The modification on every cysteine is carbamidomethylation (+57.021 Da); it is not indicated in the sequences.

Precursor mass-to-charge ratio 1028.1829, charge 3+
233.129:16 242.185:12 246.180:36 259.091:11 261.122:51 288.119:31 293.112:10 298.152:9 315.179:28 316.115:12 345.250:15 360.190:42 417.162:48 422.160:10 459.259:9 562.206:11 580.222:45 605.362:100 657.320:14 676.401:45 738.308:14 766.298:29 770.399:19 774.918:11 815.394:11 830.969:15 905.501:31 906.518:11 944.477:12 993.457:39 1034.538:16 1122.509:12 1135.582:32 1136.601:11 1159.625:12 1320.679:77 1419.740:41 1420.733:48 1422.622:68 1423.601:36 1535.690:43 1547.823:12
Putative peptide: TGEEFW[Oxidation]KVENADIKVGQTETQAPYVVK - tentative, 50% or something else - tentative, 50%
Ions assigned:
mz,ion
233.129,PY-CO internal
242.185,IK internal
246.180,y2
259.091,EE internal
261.122,PY internal
288.119,b3
316.115,GEE internal
345.250,y3
360.190,PYV internal
417.162,b4
459.259,PYVV internal
605.362,y5
676.401,y6
738.308,a6
766.298,b6
830.969,y15++
905.501,y8
993.457,b8
1034.538,y9
1122.509,b9
1135.582,y10
1320.679,y12
1419.740,y13
1420.733,y13 iso1
1422.622,b12
1535.690,b13
1547.823,y14

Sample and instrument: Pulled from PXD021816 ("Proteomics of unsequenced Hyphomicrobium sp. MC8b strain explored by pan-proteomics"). The sample comes from Hyphomicrobium sp. MC8b. Differential label-free shotgun proteomics of the unsequenced dichloromethane-degrading bacterium Hyphomicrobium sp. MC8b grown with dichloromethane or methanol as sole carbon source (five biological replicates each in the study), searched against a pan-proteome database of 13 Hyphomicrobium genomes. The aim was to identify proteins needed for dichloromethane degradation, notably the DcmA dehalogenase. Conditions of this sample: strain: MC8b; material: cells; medium: mineral minimal medium; time: exponential phase; genome: PRJEB40967. The digest was prepared with trypsin. Instrument = Q Exactive HF.